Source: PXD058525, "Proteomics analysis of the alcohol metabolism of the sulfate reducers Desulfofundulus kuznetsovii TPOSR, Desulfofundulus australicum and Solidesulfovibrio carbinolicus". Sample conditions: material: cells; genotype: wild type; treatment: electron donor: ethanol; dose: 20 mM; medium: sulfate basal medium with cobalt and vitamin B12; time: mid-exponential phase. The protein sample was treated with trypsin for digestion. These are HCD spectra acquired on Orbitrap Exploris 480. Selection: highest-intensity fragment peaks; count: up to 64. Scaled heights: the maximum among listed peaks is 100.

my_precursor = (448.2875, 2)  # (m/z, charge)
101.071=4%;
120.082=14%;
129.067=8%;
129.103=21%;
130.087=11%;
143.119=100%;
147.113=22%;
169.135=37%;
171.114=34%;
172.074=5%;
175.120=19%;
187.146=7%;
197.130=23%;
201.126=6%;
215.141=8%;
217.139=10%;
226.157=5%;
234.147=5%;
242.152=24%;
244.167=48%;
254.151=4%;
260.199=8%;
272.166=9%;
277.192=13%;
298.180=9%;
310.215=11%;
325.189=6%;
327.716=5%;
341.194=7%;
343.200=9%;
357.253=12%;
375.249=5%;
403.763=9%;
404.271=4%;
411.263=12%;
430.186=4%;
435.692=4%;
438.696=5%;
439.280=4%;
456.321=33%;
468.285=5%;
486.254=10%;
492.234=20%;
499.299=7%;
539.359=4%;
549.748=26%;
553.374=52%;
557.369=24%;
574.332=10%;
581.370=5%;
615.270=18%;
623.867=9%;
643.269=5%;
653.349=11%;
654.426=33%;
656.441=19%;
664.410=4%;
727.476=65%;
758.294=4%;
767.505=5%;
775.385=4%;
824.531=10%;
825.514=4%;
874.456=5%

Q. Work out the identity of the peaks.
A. 101.071 a(2); 129.067 b(2); 129.103 y(1)-H2O; 130.087 y(1)-NH3; 147.113 y(1); 226.157 y(2)-H2O; 242.152 b(3); 244.167 y(2); 277.192 y(5) 2+; 298.180 internal TPV; 310.215 internal PVL; 325.189 b(4)-H2O; 327.716 y(6) 2+; 343.200 b(4); 357.253 y(3); 375.249 y(7)-H2O 2+; 403.763 y(8)-H2O 2+; 411.263 internal LTPV; 439.280 p-H2O 2+; 456.321 y(4); 553.374 y(5); 654.426 y(6); 767.505 y(7); 824.531 y(8)

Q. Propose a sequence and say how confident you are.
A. AGLTPVLPK (confidence 99%)

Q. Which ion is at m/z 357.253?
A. That's y(3) at m/z 357.253, in other words the last 3 residues (LPK), charge 1+.